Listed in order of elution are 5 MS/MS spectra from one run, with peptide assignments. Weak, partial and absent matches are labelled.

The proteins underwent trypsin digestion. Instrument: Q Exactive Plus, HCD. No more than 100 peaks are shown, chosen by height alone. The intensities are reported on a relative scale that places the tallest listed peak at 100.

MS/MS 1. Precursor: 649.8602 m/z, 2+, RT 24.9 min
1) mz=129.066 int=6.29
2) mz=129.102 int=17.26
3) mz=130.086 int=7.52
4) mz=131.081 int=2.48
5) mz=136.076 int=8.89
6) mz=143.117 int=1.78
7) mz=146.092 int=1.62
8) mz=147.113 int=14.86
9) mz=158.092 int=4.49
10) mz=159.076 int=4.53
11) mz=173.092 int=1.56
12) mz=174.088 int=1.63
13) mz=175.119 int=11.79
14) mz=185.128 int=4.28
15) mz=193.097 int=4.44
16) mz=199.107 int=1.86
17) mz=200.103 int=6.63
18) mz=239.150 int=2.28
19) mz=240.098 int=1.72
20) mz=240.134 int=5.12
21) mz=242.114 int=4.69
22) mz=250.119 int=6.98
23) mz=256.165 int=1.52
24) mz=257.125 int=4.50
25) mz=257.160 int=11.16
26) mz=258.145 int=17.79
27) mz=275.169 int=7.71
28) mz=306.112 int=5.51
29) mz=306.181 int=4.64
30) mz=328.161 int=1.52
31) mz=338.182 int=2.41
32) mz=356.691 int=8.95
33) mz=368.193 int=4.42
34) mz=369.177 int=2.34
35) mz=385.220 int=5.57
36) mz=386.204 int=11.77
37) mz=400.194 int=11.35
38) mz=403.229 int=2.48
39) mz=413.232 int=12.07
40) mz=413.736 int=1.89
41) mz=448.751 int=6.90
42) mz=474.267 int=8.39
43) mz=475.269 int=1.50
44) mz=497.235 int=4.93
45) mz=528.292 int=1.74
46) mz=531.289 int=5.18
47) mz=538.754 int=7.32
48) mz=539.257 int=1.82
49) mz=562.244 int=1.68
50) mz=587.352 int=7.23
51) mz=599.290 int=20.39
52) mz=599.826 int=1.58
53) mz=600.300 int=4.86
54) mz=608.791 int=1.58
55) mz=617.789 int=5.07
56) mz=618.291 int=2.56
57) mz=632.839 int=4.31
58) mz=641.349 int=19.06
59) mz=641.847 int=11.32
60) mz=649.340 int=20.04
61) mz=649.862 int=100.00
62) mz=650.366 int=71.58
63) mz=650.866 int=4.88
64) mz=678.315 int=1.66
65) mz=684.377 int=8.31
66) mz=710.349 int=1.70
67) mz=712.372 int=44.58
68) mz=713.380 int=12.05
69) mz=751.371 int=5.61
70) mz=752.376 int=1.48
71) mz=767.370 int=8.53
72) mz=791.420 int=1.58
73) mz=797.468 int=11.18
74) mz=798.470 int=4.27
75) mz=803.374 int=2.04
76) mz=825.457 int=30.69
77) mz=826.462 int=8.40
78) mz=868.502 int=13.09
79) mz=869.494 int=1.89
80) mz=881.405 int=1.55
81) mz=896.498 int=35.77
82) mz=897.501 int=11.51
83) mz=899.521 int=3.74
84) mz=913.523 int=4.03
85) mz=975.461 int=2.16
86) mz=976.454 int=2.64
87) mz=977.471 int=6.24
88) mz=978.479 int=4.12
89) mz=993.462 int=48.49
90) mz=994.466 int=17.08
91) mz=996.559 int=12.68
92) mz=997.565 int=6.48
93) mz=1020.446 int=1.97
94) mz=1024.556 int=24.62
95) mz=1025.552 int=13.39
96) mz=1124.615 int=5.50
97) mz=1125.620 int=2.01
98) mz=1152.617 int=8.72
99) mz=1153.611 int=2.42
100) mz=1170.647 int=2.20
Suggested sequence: RAD(cam)AGAILAQQK
Reliability: possible, 60%
Next best: (cam)-RADAGAILAQQK (unlikely, 15%)
Observed mass: 1297.706 Da
Assignments (best match): 147.113 is y1; 275.169 is y2; 403.229 is y3; 474.267 is y4; 587.352 is y5; 400.194 is b3; 599.290 is b6; 712.372 is b7; 356.691 is b7^2+; 825.457 is b8; 413.232 is b8^2+; 896.498 is b9; 448.751 is b9^2+; 1024.556 is b10; 1152.617 is b11; 129.102 is y1-H2O; 130.086 is y1-NH3; 257.160 is y2-H2O; 258.145 is y2-NH3; 385.220 is y3-H2O; 386.204 is y3-NH3; 1124.615 is y11-H2O; 684.377 is a7; 797.468 is a8; 868.502 is a9; 996.559 is a10; 641.349 is prec-NH3^2+; 649.862 is prec^2+; 129.066 is AG internal; 185.128 is AI internal; 200.103 is AQ internal; 257.125 is QQ internal; 328.161 is AQQ internal; 413.736 is b8^2+ 13C; 475.269 is y4 13C; 641.847 is prec-NH3^2+ 13C; 650.366 is prec^2+ 13C; 650.866 is prec^2+ 13C2; 713.380 is b7 13C; 798.470 is a8 13C; 826.462 is b8 13C; 897.501 is b9 13C; 997.565 is a10 13C; 1025.552 is b10 13C; 1125.620 is y11-H2O 13C; 1153.611 is b11 13C

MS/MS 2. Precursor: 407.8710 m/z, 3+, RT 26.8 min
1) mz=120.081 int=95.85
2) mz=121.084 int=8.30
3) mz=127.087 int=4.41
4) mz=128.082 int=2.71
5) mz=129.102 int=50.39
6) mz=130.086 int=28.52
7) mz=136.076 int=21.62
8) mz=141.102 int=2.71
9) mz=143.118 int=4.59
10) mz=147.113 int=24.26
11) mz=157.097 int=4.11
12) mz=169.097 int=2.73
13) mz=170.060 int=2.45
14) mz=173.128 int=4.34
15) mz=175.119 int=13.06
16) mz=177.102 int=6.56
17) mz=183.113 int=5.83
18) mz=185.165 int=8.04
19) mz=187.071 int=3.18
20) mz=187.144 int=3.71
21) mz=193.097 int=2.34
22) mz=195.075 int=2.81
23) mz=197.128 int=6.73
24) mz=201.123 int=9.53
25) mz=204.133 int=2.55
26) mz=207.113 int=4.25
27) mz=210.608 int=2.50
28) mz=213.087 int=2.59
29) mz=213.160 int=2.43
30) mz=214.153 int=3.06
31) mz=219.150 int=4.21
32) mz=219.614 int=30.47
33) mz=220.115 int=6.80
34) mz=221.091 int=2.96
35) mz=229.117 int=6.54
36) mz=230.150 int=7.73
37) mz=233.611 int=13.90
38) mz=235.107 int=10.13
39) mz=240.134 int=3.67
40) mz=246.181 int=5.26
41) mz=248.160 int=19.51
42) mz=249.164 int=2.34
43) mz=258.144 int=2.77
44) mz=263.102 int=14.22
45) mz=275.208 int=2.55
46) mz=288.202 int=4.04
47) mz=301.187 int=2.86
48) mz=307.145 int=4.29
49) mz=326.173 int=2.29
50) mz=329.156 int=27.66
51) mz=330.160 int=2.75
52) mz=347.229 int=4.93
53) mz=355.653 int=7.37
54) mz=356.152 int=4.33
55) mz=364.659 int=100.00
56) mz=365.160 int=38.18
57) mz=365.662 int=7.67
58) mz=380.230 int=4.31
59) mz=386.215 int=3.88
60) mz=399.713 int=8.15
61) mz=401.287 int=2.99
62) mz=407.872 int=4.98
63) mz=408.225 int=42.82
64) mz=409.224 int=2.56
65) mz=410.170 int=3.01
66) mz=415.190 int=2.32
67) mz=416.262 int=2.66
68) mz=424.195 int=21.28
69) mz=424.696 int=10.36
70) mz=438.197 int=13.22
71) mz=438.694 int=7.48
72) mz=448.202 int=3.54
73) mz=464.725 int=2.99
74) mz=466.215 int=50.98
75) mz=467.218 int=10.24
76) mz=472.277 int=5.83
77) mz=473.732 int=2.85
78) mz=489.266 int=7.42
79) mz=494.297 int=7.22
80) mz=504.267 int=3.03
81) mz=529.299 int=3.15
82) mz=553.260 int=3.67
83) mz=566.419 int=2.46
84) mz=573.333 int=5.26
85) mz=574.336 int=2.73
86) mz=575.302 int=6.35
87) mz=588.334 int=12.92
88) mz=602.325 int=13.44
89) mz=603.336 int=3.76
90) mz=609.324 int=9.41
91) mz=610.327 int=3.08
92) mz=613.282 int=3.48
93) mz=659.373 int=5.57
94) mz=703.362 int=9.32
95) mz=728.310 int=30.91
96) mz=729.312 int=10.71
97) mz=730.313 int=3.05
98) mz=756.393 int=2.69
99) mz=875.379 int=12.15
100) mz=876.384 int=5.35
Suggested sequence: (cam)-RDHFDFVTK
Reliability: likely, 65%
Next best: RD(cam)HFDFVTK (unlikely, 5%)
Observed mass: 1220.591 Da
Assignments (best match): 147.113 is y1; 248.160 is y2; 347.229 is y3; 494.297 is y4; 609.324 is y5; 756.393 is y6; 329.156 is b2; 466.215 is b3; 233.611 is b3^2+; 613.282 is b4; 307.145 is b4^2+; 728.310 is b5; 364.659 is b5^2+; 875.379 is b6; 438.197 is b6^2+; 129.102 is y1-H2O; 130.086 is y1-NH3; 230.150 is y2-H2O; 448.202 is b3-H2O; 355.653 is b5-H2O^2+; 407.872 is prec^3+; 173.128 is VT-CO internal; 183.113 is VT-H2O internal; 201.123 is VT internal; 235.107 is FD-CO internal; 263.102 is FD internal; 410.170 is FDF internal; 120.081 is imm(F); 121.084 is imm(F) 13C; 249.164 is y2 13C; 330.160 is b2 13C; 356.152 is b5-H2O^2+ 13C; 365.160 is b5^2+ 13C; 365.662 is b5^2+ 13C2; 438.694 is b6^2+ 13C; 467.218 is b3 13C; 610.327 is y5 13C; 729.312 is b5 13C; 730.313 is b5 13C2; 876.384 is b6 13C

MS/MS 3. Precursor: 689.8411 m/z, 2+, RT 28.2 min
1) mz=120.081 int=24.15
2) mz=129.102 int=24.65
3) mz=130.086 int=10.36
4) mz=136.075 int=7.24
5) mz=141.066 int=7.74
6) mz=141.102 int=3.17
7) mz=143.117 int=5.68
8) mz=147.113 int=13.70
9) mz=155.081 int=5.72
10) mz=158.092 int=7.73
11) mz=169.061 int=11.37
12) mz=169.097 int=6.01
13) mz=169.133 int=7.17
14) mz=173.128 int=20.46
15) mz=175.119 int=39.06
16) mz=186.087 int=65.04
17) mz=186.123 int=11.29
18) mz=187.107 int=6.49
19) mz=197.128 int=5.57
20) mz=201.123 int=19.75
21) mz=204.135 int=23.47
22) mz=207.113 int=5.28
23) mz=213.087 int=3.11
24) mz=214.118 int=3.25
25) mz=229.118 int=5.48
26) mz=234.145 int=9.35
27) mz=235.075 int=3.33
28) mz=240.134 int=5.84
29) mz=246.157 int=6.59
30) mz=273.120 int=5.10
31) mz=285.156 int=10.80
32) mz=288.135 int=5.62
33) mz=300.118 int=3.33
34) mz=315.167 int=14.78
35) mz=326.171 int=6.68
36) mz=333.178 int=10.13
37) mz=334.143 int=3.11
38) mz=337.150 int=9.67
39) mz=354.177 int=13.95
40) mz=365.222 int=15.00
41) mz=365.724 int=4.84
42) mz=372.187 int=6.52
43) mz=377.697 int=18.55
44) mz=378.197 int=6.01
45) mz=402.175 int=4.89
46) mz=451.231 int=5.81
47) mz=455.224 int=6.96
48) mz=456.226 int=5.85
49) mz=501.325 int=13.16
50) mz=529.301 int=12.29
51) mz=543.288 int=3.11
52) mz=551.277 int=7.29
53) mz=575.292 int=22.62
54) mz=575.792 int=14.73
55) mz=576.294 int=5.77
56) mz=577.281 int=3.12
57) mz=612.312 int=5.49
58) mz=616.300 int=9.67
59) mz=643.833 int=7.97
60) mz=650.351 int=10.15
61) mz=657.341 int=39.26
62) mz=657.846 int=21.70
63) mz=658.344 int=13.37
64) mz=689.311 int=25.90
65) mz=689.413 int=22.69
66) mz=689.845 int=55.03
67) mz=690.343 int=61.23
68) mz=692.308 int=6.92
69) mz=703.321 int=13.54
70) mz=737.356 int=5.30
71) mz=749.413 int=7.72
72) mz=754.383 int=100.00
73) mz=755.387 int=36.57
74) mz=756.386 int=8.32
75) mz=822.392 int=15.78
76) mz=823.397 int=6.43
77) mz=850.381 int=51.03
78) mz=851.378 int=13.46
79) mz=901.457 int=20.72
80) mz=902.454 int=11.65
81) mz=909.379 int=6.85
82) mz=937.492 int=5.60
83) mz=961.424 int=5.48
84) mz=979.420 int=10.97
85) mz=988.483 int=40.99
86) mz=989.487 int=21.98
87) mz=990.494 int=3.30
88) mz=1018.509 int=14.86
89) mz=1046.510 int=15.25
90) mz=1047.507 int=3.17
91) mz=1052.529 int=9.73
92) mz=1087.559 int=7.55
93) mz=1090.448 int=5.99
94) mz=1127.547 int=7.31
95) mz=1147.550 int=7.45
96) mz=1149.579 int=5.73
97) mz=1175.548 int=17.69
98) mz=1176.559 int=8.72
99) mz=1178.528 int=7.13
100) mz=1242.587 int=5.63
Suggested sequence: (cam)-RVETC(cam)FPVEGK
Reliability: possible, 40%
Next best: RVE(cam)TC(cam)FPVEGK (unlikely, 20%)
Observed mass: 1377.668 Da
Assignments (best match): 147.113 is y1; 204.135 is y2; 333.178 is y3; 529.301 is y5; 543.288 is b4; 703.321 is b5; 850.381 is b6; 1046.510 is b8; 1175.548 is b9; 129.102 is y1-H2O; 130.086 is y1-NH3; 186.123 is y2-H2O; 187.107 is y2-NH3; 315.167 is y3-H2O; 1147.550 is y10-H2O; 822.392 is a6; 1018.509 is a8; 689.845 is prec^2+; 326.171 is PVE internal; 120.081 is imm(F); 690.343 is prec^2+ 13C; 823.397 is a6 13C; 851.378 is b6 13C; 1047.507 is b8 13C; 1176.559 is b9 13C

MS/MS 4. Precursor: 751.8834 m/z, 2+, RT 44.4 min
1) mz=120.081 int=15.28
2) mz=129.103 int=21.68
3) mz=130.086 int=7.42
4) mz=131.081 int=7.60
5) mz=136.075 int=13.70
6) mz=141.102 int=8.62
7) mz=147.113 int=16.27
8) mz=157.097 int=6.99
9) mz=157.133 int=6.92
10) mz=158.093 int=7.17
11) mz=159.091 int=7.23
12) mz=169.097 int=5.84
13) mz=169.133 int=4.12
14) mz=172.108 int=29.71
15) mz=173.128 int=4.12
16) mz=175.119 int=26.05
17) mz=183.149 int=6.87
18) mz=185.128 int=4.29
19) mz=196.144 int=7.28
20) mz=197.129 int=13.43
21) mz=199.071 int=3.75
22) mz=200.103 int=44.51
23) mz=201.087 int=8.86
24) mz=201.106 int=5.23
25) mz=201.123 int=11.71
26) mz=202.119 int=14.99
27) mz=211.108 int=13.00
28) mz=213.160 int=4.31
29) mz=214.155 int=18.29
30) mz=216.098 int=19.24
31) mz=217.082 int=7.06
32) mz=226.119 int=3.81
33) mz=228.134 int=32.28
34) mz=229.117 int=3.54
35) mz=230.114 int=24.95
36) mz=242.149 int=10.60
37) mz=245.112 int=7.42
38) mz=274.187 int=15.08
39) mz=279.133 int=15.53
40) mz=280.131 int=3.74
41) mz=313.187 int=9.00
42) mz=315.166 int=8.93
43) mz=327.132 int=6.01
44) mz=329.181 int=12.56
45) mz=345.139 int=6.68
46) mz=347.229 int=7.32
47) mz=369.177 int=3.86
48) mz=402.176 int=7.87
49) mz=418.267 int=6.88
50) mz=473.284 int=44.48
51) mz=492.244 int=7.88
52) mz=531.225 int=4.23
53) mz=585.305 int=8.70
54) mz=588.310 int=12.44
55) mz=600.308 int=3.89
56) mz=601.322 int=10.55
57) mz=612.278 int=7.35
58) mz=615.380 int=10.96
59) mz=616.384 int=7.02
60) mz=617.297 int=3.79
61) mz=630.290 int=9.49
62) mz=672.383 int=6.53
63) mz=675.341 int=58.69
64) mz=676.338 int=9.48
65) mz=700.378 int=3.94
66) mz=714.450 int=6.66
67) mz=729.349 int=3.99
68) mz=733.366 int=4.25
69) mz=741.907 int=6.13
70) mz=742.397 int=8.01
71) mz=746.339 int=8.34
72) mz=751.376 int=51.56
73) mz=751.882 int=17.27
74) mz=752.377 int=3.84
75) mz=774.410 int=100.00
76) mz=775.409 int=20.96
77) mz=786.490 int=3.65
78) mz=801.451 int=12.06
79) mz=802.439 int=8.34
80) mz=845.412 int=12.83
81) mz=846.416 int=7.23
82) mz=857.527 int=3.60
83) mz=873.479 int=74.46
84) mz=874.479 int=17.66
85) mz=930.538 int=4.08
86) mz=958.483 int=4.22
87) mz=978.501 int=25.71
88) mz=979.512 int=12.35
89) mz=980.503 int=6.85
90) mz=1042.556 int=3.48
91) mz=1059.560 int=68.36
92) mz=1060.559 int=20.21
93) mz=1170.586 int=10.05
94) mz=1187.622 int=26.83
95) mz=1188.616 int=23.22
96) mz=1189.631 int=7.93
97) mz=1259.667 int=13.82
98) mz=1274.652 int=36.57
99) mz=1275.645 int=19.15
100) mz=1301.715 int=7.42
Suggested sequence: VQSQWVVSDGQLR isolated at M+1
Reliability: likely, 80%
Next best: VQ(deam)SQWVVSDGQLR (unlikely, 5%)
Observed mass: 1501.752 Da (M+1 peak)
Assignments (best match): 175.119 is y1; 473.284 is y4; 588.310 is y5; 675.341 is y6; 774.410 is y7; 873.479 is y8; 1059.560 is y9; 1187.622 is y10; 1274.652 is y11; 228.134 is b2; 315.166 is b3; 158.093 is y1-NH3; 1170.586 is y10-NH3; 585.305 is y10-H2O^2+; 211.108 is b2-NH3; 612.278 is b5-NH3; 214.155 is QL-CO internal; 216.098 is QS internal; 242.149 is QL internal; 402.176 is SQW internal; 159.091 is imm(W); 775.409 is y7 13C; 874.479 is y8 13C; 1060.559 is y9 13C; 1188.616 is y10 13C; 1275.645 is y11 13C

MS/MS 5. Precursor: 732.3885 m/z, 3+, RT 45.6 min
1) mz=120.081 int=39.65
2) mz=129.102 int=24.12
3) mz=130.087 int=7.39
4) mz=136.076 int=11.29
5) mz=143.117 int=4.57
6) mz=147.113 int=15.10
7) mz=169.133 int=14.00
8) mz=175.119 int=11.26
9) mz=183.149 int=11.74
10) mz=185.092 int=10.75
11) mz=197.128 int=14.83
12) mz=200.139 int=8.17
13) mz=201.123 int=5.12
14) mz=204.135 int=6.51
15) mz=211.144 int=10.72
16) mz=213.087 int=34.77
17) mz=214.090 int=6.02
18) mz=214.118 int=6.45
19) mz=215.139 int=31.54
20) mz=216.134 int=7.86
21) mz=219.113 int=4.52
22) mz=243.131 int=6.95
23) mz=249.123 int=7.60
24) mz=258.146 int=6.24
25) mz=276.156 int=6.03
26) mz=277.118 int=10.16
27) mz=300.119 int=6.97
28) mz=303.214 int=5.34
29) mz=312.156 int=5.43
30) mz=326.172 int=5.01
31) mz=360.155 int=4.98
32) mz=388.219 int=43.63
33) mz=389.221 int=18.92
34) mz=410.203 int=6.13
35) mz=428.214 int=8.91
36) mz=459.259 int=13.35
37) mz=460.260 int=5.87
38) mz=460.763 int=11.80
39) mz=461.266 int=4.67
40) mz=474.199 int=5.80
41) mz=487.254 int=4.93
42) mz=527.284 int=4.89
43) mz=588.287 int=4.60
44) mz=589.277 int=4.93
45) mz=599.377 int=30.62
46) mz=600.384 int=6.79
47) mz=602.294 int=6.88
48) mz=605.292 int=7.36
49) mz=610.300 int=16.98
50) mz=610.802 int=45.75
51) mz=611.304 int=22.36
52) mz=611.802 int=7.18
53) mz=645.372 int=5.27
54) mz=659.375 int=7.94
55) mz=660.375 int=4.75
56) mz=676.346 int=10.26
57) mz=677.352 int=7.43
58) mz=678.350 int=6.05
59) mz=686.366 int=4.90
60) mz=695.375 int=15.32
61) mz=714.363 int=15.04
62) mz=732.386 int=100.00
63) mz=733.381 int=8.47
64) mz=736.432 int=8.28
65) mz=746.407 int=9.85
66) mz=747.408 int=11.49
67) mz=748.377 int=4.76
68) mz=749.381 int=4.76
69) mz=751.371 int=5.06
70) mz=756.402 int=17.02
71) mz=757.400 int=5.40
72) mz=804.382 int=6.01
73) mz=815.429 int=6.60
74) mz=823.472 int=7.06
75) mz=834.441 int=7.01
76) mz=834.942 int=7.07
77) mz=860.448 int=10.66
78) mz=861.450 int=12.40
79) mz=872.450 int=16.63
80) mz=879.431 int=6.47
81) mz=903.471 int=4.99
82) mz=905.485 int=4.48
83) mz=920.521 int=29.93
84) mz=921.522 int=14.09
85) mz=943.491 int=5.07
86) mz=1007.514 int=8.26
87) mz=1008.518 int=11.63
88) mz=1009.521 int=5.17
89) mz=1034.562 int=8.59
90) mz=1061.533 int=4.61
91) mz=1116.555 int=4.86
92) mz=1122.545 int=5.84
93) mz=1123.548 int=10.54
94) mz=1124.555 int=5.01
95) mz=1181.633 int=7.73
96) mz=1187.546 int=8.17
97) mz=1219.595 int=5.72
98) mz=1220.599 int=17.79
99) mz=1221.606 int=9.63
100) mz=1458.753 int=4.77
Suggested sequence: VPDSKPIFEFNPSHPLIEK isolated at M+1
Reliability: confident, 99%
Next best: none
Matched intensity: 27%; Observed mass: 2194.144 Da (M+1 peak)
Assignments: 147.113 is y1; 276.156 is y2; 599.377 is y5; 736.432 is y6; 823.472 is y7; 920.521 is y8; 460.763 is y8^2+; 1034.562 is y9; 1181.633 is y10; 834.441 is y14^2+; 197.128 is b2; 312.156 is b3; 527.284 is b5; 903.471 is b16^2+; 129.102 is y1-H2O; 130.087 is y1-NH3; 258.146 is y2-H2O; 169.133 is a2; 300.119 is PDS internal; 428.214 is PDSK internal; 487.254 is PIFE internal; 645.372 is PSHPLI internal; 120.081 is imm(F); 461.266 is y8^2+ 13C; 600.384 is y5 13C; 834.942 is y14^2+ 13C; 921.522 is y8 13C